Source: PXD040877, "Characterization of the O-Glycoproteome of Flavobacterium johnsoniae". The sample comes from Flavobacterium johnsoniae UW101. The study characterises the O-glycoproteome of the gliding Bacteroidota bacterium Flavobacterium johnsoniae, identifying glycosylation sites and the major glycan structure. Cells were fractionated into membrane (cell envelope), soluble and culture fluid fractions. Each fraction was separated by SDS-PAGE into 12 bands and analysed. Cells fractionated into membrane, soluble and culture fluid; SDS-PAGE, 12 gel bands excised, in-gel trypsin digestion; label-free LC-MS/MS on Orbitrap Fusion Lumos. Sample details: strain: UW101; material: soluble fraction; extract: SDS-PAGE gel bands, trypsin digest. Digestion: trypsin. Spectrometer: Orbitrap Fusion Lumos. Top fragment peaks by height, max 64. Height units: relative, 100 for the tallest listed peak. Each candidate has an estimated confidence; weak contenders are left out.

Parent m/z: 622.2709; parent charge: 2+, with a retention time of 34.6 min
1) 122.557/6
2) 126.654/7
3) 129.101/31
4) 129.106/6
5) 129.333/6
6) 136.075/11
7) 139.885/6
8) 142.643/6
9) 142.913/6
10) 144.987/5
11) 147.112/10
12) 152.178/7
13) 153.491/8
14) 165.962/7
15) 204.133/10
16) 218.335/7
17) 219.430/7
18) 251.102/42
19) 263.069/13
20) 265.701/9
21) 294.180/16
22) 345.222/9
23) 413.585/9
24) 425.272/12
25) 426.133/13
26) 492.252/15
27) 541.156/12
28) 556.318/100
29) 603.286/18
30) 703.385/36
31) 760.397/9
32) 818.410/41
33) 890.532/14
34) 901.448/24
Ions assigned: 345.222 -> y3, 556.318 -> y5, 703.385 -> y6, 818.410 -> y7, 426.133 -> b3, 541.156 -> b4, 901.448 -> y8-CH4SO, 251.102 -> a2, 263.069 -> int(M(+15.99)D), 136.075 -> imm. Y
Proposed sequence: DYM(+15.99)DFPNLGR
Chance of being right: 90%
PTMs: oxidation on M3; Chemical formula: C54H78N14O18S; Precursor mass error: -5.4 ppm; Intensity explained: 56%; Protein: Polyphosphate kinase (ppk, A5FB84); Location: 297-306; Species: Flavobacterium johnsoniae; Observed mass: 1242.527 Da